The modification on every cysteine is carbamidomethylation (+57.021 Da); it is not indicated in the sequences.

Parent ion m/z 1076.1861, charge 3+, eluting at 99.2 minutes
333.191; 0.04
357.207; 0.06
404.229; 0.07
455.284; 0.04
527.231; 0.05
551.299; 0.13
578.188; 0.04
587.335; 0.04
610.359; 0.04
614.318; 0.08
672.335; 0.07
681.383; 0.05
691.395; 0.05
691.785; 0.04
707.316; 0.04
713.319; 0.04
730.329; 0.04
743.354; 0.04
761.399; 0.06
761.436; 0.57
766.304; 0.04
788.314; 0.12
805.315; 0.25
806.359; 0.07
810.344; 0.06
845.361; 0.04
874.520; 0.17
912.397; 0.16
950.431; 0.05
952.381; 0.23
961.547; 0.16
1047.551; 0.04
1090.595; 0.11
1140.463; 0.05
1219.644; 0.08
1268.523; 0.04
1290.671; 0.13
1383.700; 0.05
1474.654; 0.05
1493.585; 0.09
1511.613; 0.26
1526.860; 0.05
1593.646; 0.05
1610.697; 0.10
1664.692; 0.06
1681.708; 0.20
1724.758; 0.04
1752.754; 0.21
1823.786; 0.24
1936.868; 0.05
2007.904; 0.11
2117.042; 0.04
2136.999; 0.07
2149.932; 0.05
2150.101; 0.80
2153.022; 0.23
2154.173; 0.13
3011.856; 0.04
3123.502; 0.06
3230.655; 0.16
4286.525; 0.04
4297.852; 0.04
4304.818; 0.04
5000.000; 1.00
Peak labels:
y6	761.436
b12	1511.613
b6	805.315
b16	1823.786
b7	952.381
b15	1752.754
b14	1681.708
y7	874.520
y8	961.547
y4	551.299
y11	1290.671
b18	2007.904
y9	1090.595
b13	1610.697
b12-H2O	1493.585
y10	1219.644
y3	404.229
b14-NH3	1664.692
b17	1936.868
b9	1140.463
b13-NH3	1593.646
b10	1268.523
a15	1724.758
y2	333.191
b4	578.188
Top hit: WCACNIFSTQNEVAAALAEESIPIFAWK 0.99
Monoisotopic mass: 3225.5263 Da
Precursor error: +3.1 ppm
Share of listed intensity explained: 45%
Bond coverage: 19 of 27
Precursor neutral mass: 3225.536 Da

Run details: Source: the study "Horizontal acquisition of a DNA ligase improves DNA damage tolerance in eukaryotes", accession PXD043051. Source species: Adineta vaga. Proteins were cut into peptides with trypsin. Instrument of acquisition: timsTOF Pro.